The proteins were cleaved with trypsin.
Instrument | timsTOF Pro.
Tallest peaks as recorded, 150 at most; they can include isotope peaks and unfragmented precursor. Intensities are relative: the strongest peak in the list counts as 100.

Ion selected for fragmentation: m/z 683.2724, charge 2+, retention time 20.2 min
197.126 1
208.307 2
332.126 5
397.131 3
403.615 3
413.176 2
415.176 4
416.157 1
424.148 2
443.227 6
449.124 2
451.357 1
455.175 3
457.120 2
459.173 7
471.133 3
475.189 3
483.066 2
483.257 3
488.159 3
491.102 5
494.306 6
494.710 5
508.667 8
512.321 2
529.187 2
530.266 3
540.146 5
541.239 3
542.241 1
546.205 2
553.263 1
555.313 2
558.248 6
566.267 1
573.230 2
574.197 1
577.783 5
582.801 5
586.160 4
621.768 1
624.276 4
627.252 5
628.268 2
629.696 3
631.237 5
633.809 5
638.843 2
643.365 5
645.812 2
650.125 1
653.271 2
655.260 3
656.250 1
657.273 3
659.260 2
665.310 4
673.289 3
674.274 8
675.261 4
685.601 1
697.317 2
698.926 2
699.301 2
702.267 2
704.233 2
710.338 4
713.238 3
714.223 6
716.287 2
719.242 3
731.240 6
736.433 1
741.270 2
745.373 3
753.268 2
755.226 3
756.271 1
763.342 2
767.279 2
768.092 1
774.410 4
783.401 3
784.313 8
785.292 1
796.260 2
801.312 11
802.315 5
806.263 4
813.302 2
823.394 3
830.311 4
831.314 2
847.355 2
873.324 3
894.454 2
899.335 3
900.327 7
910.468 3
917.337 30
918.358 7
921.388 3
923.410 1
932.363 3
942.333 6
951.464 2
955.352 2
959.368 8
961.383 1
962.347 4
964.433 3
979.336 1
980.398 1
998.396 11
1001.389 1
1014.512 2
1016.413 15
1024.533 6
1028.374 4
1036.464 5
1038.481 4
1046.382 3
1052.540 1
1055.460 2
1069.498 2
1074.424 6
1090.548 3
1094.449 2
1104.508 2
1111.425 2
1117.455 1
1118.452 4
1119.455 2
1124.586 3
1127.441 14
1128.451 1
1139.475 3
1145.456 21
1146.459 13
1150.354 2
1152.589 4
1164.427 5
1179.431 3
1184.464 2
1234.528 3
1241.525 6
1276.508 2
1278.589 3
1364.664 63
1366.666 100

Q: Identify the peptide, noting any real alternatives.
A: {"SVQQDDEDVEMA": "99%"}

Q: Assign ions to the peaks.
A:
y10	1179.431
b4	443.227
b5	558.248
b6	673.289
b8	917.337
b9	1016.413
b10	1145.456
b11	1276.508
y3-H2O	332.126
y6-H2O	675.261
b6-H2O	655.260
b6-NH3	656.250
b7-H2O	784.313
b7-NH3	785.292
b8-H2O	899.335
b8-NH3	900.327
b9-H2O	998.396
b10-H2O	1127.441
a10	1117.455
prec-H2O(2+)	674.274
int(DEDV)	459.173
int(QDDE)	488.159
b10-H2O 13C	1128.451
b10 13C	1146.459

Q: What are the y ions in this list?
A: y10.

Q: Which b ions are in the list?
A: b4, b5, b6, b8, b9, b10 and b11.

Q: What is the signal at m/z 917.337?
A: Peak at m/z 917.337, assigned b8: the first 8 residues (SVQQDDED), charge 1+.

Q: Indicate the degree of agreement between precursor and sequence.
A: Theoretical m/z 683.2774; mass error -7.3 ppm.